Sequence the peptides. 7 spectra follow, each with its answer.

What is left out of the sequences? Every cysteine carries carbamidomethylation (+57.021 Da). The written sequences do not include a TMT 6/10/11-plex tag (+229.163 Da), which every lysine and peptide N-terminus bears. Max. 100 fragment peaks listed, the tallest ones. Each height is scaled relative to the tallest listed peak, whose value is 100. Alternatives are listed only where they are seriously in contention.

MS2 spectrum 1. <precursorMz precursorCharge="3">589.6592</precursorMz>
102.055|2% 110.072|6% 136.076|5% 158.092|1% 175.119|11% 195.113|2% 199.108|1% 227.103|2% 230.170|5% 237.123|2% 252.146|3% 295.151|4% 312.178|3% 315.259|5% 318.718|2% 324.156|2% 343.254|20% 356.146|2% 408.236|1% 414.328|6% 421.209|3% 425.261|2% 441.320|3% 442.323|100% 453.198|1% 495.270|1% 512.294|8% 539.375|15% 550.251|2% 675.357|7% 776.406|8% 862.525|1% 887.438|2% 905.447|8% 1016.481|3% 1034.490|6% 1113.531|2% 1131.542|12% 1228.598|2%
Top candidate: LVPPPEETYSLHR, near certain, 99%
Matched intensity: 96%; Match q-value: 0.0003
Fragment matches: y1 = 175.119 | y2 = 312.178 | y3 = 425.261 | y4 = 512.294 | y5 = 675.357 | y6 = 776.406 | y7 = 905.447 | y8 = 1034.490 | y9 = 1131.542 | y10 = 1228.598 | b1 = 343.254 | b2 = 442.323 | b3 = 539.375 | b6 = 862.525 | y1-NH3 = 158.092 | y2-NH3 = 295.151 | y3-NH3 = 408.236 | y4-NH3 = 495.270 | y7-H2O = 887.438 | y8-H2O = 1016.481 | y9-H2O = 1113.531 | a1 = 315.259 | a2 = 414.328 | PP internal = 195.113 | PE-CO internal = 199.108 | PE internal = 227.103 | PPE internal = 324.156 | PEE internal = 356.146 | PPPE internal = 421.209 | PPEE internal = 453.198 | PPPEE internal = 550.251 | imm. E = 102.055 | imm. H = 110.072 | imm. Y = 136.076 | cleaved tag = 230.170

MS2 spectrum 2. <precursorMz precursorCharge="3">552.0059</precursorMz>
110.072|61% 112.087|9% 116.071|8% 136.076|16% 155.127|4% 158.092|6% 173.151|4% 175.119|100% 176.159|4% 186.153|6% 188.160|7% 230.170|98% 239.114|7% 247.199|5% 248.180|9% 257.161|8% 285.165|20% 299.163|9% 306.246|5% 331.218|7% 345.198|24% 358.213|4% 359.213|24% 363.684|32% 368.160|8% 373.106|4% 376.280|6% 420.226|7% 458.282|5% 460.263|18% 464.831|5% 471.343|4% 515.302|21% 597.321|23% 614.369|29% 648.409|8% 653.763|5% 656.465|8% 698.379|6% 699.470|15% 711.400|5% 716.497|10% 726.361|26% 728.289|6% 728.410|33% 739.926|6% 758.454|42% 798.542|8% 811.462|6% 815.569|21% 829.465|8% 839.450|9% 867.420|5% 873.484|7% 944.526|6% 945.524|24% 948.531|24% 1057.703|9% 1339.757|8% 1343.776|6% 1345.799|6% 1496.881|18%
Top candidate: ETHEIVALKR, near certain, 99%
Matched intensity: 55%; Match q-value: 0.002
Fragment matches: y1 = 175.119 | y4 = 716.497 | y5 = 815.569 | y6²⁺ = 464.831 | y7 = 1057.703 | y9²⁺ = 648.409 | b1 = 359.213 | b2 = 460.263 | b3 = 597.321 | b3²⁺ = 299.163 | b4 = 726.361 | b4²⁺ = 363.684 | b5 = 839.450 | b5²⁺ = 420.226 | y1-NH3 = 158.092 | y4-NH3 = 699.470 | y5-NH3 = 798.542 | a1 = 331.218 | TH internal = 239.114 | THE internal = 368.160 | imm. H = 110.072 | imm. R-NH3 = 112.087 | cleaved tag = 230.170

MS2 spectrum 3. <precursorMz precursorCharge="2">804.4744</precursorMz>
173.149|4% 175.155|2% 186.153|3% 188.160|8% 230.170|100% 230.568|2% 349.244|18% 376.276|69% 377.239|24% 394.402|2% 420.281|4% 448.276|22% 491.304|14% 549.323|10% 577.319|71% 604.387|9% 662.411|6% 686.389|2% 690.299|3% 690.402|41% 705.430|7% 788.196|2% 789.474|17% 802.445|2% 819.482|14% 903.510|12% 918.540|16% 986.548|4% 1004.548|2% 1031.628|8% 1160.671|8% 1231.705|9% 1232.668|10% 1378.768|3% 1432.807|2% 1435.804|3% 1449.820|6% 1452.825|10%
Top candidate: FAEIVNTLDK, near certain, 99%
Matched intensity: 90%; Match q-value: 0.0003
Fragment matches: y1 = 376.276 | y2 = 491.304 | y3 = 604.387 | y4 = 705.430 | y5 = 819.482 | y6 = 918.540 | y7 = 1031.628 | y8 = 1160.671 | y9 = 1231.705 | b1 = 377.239 | b2 = 448.276 | b3 = 577.319 | b4 = 690.402 | b5 = 789.474 | b6 = 903.510 | b7 = 1004.548 | b9 = 1232.668 | y5-NH3 = 802.445 | b7-H2O = 986.548 | a1 = 349.244 | a2 = 420.281 | a3 = 549.323 | a4 = 662.411 | cleaved tag = 230.170

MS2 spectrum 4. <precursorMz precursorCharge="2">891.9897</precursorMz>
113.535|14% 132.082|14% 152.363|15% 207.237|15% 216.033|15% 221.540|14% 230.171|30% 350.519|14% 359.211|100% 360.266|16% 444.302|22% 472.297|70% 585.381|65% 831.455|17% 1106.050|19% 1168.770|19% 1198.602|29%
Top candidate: ELLHTEVQNLMAR, very likely, 90%
Matched intensity: 68%; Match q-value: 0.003
Fragment matches: y7 = 831.455 | y10 = 1198.602 | b1 = 359.211 | b2 = 472.297 | b3 = 585.381 | a2 = 444.302 | cleaved tag = 230.171

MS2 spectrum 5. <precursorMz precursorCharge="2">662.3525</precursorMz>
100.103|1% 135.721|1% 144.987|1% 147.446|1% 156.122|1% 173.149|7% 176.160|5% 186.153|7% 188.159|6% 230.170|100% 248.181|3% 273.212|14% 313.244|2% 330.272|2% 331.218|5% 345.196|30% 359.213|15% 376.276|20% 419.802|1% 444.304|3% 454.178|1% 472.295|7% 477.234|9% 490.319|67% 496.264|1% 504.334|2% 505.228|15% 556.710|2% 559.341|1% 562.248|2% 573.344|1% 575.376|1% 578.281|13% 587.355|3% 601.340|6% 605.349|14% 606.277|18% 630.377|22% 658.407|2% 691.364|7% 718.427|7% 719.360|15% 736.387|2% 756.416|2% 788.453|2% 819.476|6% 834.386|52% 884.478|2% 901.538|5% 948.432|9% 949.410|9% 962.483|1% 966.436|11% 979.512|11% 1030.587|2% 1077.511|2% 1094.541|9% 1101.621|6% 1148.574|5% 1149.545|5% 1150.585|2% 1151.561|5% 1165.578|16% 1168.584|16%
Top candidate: DCTLDNK, near certain, 99%
Matched intensity: 63%; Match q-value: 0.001
Fragment matches: y1 = 376.276 | y2 = 490.319 | y3 = 605.349 | y4 = 718.427 | y5 = 819.476 | y6 = 979.512 | b1 = 345.196 | b2 = 505.228 | b3 = 606.277 | b4 = 719.360 | b5 = 834.386 | b6 = 948.432 | y6-NH3 = 962.483 | a2 = 477.234 | a3 = 578.281 | a4 = 691.364 | cleaved tag = 230.170

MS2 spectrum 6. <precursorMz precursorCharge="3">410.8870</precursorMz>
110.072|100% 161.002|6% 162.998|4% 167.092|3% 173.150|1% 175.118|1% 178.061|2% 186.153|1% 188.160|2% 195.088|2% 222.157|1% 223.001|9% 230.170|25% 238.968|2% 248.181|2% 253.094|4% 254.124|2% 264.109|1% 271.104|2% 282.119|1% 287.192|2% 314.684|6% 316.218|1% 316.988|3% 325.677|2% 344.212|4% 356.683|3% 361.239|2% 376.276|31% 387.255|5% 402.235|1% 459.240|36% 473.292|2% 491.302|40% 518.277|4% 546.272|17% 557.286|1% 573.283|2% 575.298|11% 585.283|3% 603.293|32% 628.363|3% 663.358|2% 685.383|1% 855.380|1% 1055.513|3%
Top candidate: GGDSGHDK, near certain, 99%
Matched intensity: 85%; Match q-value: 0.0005
Fragment matches: y1 = 376.276 | y2 = 491.302 | y3 = 628.363 | y3²⁺ = 314.684 | y4 = 685.383 | b1 = 287.192 | b2 = 344.212 | b3 = 459.240 | b4 = 546.272 | b5 = 603.293 | b7 = 855.380 | y2-H2O = 473.292 | b5-H2O = 585.283 | a2 = 316.218 | a4 = 518.277 | a5 = 575.298 | GH-CO internal = 167.092 | GH internal = 195.088 | HD internal = 253.094 | SGH-H2O internal = 264.109 | SGH internal = 282.119 | imm. H = 110.072 | cleaved tag = 230.170

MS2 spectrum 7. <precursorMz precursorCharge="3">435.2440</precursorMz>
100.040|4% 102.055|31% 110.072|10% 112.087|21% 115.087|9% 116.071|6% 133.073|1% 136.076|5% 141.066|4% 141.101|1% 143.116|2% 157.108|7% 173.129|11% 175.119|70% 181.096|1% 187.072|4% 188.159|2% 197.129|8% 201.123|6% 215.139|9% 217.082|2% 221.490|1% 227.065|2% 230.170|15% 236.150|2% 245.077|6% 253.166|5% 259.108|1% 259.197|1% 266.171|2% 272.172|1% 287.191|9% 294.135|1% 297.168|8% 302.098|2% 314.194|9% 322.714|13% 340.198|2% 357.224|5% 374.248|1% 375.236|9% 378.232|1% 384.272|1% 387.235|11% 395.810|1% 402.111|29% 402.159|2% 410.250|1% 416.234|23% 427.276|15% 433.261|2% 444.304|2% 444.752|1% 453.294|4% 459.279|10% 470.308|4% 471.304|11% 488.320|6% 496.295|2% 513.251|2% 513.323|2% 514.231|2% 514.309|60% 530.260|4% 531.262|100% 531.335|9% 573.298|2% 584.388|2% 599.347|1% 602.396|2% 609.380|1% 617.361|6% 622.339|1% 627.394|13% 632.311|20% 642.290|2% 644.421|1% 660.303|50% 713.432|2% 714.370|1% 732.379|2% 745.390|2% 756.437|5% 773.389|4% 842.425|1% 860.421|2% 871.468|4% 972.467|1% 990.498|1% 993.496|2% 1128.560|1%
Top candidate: GEDELSLRR, near certain, 99%
Matched intensity: 73%; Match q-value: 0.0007
Fragment matches: y1 = 175.119 | y3 = 444.304 | y4 = 531.335 | y4²⁺ = 266.171 | y5 = 644.421 | y5²⁺ = 322.714 | y6²⁺ = 387.235 | y7²⁺ = 444.752 | b1 = 287.191 | b2 = 416.234 | b3 = 531.262 | b4 = 660.303 | b5 = 773.389 | b6 = 860.421 | y1-H2O = 157.108 | y2-NH3 = 314.194 | y3-NH3 = 427.276 | y4-H2O = 513.323 | y4-NH3 = 514.309 | y5-NH3 = 627.394 | y6-NH3 = 756.437 | y6-H2O²⁺ = 378.232 | y7-NH3 = 871.468 | b3-H2O = 513.251 | b4-H2O = 642.290 | a1 = 259.197 | a4 = 632.311 | a5 = 745.390 | LS-CO internal = 173.129 | LS internal = 201.123 | ED-CO internal = 217.082 | ED-H2O internal = 227.065 | ED internal = 245.077 | SLR internal = 357.224 | LSLR internal = 470.308 | imm. E = 102.055 | imm. R-NH3 = 112.087 | cleaved tag = 230.170

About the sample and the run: The sample is from Homo sapiens. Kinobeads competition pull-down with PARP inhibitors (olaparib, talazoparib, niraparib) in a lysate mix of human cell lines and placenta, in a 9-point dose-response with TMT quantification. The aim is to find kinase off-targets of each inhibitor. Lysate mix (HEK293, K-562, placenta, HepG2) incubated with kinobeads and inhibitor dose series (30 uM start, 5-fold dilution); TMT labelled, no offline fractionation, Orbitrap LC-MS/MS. Enzyme used for proteolysis: trypsin.